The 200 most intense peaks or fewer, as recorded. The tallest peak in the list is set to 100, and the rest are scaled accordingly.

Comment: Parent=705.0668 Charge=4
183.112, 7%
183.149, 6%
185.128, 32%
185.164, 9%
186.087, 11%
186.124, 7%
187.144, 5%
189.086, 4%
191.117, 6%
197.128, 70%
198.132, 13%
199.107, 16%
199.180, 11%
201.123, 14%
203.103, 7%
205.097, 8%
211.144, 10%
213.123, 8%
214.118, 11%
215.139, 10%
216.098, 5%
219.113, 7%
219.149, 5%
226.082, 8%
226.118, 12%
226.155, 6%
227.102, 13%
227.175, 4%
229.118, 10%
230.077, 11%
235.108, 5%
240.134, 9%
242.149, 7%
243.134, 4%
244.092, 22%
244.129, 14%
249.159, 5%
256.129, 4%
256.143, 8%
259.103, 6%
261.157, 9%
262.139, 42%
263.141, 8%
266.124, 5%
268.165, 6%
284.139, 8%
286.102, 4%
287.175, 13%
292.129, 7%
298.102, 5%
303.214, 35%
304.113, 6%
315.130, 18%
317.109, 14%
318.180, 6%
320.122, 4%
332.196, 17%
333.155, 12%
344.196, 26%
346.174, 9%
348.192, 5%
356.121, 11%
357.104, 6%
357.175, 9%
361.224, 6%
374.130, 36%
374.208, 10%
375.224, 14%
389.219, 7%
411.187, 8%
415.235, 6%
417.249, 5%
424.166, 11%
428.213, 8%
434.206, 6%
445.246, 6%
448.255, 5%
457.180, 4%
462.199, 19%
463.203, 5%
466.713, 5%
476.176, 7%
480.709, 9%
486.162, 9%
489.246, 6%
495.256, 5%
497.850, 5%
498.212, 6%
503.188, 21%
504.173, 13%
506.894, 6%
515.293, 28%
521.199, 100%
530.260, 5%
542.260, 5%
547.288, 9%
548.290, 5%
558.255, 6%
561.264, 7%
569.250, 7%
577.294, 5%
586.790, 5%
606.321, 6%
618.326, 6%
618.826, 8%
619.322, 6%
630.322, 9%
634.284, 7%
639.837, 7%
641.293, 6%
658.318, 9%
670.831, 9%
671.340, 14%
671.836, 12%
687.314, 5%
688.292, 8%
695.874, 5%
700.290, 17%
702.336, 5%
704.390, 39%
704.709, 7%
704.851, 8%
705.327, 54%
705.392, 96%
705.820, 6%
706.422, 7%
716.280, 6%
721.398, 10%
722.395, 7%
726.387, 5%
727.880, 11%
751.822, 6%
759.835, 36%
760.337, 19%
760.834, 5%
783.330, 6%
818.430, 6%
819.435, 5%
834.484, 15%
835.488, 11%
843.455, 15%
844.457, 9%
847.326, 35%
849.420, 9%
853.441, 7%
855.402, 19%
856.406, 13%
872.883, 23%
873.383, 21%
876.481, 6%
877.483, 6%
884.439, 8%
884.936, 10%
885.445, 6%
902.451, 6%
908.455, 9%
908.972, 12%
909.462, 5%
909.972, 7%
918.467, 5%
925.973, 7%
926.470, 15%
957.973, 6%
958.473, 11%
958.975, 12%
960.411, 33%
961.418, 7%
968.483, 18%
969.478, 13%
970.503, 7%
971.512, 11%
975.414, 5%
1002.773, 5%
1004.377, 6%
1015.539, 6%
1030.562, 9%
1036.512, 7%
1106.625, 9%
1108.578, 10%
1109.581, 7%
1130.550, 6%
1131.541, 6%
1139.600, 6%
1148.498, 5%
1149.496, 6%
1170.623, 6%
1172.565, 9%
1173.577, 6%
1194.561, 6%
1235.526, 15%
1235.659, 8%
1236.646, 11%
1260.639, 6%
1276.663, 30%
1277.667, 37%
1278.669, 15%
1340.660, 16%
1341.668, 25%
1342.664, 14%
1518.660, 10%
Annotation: 303.214 [y2 +KR], 515.293 [y4 +PD], 630.322 [y5 +D], 1148.498 [y10], 1235.526 [y11 +S], 1518.660 [y13 +PW], 759.835 [y13^2+], 506.894 [y13^3+], 872.883 [y15^2+ +PE], 498.212 [b5], 569.250 [b6 +A], 700.290 [b7 +M], 847.326 [b8 +M(+15.99)], 424.166 [b8^2+], 960.411 [b9 +L], 480.709 [b9^2+], 783.330 [b8-CH4SO], 641.293 [b12-H2O^2+], 760.337 [y13^2+ isotope], 760.834 [y13^2+ 2nd isotope], 873.383 [y15^2+ isotope], 961.418 [b9 isotope], 1149.496 [y10 isotope]
Best hit: SMAHAAMM(+15.99)LIPEPWSGNESMDPDKR (85%); else anything else (15%)
Modified residues: oxidation on M8
Calculated mass: 2816.2390 Da
Bond coverage: 12 of 24
Observed mass: 2816.238 Da
Probable co-eluting peptide: KSFIVATEPGILYEMEKR (3+, m/z 704.38): 855.402 [y6], 876.481 [b8], 968.483 [y7], 1030.562 [b10]

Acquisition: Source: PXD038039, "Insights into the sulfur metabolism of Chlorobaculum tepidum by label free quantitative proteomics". Taxon: Chlorobaculum tepidum TLS. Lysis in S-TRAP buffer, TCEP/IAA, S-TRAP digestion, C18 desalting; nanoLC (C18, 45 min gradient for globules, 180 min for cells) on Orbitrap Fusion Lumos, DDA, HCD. Experimental condition: material: whole cell lysate; time: 20 hours post incubation. Protease used: trypsin. Fragmented by HCD.